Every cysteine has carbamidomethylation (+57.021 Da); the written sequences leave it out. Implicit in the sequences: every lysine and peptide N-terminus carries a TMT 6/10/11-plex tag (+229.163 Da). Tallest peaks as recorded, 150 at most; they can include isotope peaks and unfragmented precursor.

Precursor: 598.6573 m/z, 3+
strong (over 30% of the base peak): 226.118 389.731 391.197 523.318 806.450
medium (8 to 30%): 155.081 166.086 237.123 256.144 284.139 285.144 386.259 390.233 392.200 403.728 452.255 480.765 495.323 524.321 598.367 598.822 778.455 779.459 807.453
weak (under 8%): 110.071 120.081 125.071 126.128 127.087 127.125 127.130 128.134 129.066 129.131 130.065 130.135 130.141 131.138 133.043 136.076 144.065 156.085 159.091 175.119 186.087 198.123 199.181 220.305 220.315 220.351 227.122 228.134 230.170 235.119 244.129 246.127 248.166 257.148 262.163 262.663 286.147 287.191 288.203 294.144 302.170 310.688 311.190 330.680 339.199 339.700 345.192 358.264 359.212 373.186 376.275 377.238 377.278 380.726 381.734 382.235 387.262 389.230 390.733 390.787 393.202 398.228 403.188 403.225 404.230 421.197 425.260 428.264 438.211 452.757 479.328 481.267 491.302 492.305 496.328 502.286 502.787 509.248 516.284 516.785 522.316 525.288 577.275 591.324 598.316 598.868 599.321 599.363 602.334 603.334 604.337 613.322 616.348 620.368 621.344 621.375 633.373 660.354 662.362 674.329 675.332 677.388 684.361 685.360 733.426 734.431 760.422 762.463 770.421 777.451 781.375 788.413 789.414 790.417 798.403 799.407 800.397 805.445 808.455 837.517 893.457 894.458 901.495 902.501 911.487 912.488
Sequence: FPEGQICIEDK - 0.90
Modified residues: only the fixed ones
Theoretical neutral mass: 1792.9435 Da
Share of listed intensity explained: 10%
Backbone bonds with an ion: 8 of 10
Annotated peaks:
y1 376.275
y2 491.302
y4 733.426
y5 893.457
b1 377.238
b3 603.334
b4 660.354
b5 788.413
b6 901.495
y1-H2O 358.264
y3-H2O 602.334
a5 760.422
immonium F 120.081
immonium C(cam) 133.043
intact tag 230.170
reporter 126.128
reporter 127.125
reporter 127.130
reporter 128.134
reporter 129.131
reporter 130.135
reporter 130.141
reporter 131.138
y1 isotope 377.278
y2 isotope 492.305
b3 isotope 604.337
y4 isotope 734.431
b5 isotope 789.414
b5 2nd isotope 790.417
y5 isotope 894.458
b6 isotope 902.501

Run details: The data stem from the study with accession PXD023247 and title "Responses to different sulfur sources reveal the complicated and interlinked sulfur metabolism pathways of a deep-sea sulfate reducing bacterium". Biological source: Oceanidesulfovibrio marinus. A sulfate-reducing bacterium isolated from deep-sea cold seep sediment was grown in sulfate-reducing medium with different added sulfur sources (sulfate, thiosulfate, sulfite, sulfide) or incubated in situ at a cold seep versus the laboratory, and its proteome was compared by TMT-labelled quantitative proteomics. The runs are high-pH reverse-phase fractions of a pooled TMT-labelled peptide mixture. Experimental condition: run type: fraction series; strain: CS1; material: cells. Proteolysis: trypsin. The instrument in this experiment was Q Exactive Plus; ions were fragmented by HCD.